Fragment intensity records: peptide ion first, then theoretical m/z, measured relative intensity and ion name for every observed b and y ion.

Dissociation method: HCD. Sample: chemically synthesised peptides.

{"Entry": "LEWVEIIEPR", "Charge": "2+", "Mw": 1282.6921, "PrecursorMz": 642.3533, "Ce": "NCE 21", "data": [[175.119, 0.01, "y1"], [243.134, 0.51, "b2"], [272.172, 0.41, "y2"], [401.214, 0.50, "y3"], [429.213, 0.47, "b3"], [514.298, 0.47, "y4"], [521.290, 0.92, "y8^2+"], [528.282, 0.34, "b4"], [585.811, 0.06, "y9^2+"], [627.382, 0.41, "y5"], [657.324, 0.25, "b5"], [756.425, 1.00, "y6"], [770.408, 0.33, "b6"], [855.493, 0.53, "y7"], [883.492, 0.19, "b7"], [1012.535, 0.13, "b8"], [1041.573, 0.63, "y8"], [1170.615, 0.03, "y9"]]}

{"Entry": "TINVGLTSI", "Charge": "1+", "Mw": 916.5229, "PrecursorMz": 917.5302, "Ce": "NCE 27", "data": [[132.102, 0.01, "y1"], [215.139, 0.20, "b2"], [219.134, 0.08, "y2"], [320.182, 0.15, "y3"], [329.182, 1.00, "b3"], [428.250, 0.37, "b4"], [433.266, 0.05, "y4"], [485.272, 0.62, "b5"], [490.287, 0.12, "y5"], [589.356, 0.24, "y6"], [598.356, 0.33, "b6"], [699.404, 0.25, "b7"], [703.398, 0.17, "y7"], [786.436, 0.07, "b8"]]}

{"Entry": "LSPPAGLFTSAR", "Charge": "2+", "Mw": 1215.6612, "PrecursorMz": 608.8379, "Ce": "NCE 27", "data": [[175.119, 0.01, "y1"], [201.123, 0.01, "b2"], [333.188, 0.01, "y3"], [395.229, 0.01, "b4"], [434.236, 0.01, "y4"], [460.253, 0.05, "y9^2+"], [508.780, 1.00, "y10^2+"], [523.287, 0.01, "b6"], [552.296, 0.02, "y11^2+"], [581.304, 0.01, "y5"], [636.372, 0.01, "b7"], [694.388, 0.01, "y6"], [751.410, 0.01, "y7"], [822.447, 0.01, "y8"], [919.500, 0.06, "y9"], [1016.552, 0.03, "y10"], [1103.584, 0.01, "y11"]]}